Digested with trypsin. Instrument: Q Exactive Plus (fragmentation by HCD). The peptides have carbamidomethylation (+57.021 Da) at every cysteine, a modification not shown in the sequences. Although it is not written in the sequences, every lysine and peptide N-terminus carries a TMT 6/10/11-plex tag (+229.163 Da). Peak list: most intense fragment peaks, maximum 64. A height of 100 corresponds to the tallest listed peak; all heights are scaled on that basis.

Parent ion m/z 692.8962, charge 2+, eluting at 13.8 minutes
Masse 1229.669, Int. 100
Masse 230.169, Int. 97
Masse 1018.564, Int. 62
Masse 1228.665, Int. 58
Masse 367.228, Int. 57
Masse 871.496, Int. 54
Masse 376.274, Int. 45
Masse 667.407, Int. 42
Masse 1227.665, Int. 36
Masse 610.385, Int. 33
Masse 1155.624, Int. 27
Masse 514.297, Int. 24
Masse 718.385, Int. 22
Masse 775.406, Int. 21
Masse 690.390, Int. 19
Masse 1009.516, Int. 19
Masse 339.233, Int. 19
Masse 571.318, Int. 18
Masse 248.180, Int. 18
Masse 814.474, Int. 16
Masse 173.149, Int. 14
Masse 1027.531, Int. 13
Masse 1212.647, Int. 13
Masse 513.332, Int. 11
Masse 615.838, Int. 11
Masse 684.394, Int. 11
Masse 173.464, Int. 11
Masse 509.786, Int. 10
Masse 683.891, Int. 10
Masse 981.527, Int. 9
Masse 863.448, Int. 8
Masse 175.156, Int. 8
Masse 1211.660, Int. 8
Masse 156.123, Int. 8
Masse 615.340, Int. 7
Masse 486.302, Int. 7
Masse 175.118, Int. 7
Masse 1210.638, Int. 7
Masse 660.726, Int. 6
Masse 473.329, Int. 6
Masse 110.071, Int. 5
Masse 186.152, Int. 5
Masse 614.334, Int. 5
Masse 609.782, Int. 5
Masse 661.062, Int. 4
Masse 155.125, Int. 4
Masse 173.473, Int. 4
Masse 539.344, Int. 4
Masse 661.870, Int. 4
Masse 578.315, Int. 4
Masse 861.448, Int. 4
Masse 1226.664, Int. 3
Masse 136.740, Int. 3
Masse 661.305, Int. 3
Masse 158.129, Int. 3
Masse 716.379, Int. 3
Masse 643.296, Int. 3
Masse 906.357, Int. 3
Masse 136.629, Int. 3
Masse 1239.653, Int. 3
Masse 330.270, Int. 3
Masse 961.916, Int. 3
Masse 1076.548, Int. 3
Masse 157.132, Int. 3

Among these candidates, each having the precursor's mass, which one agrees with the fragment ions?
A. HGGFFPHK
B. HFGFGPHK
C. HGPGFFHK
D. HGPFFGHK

Choice B, HFGFGPHK. Tally of matched b and y ions: 8 for A, 14 for B, 7 for C and 6 for D.

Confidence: 0.99
Fragment matches: 110.071 is immonium H, 230.169 is intact tag, 339.233 is a1, 367.228 is b1, 376.274 is y1, 486.302 is a2, 509.786 is y7²⁺, 513.332 is y2, 514.297 is b2, 571.318 is b3, 610.385 is y3, 667.407 is y4, 683.891 is parent-H2O²⁺, 684.394 is parent-H2O²⁺ M+1, 690.390 is a4, 718.385 is b4, 775.406 is b5, 814.474 is y5, 871.496 is y6, 981.527 is a7, 1009.516 is b7, 1018.564 is y7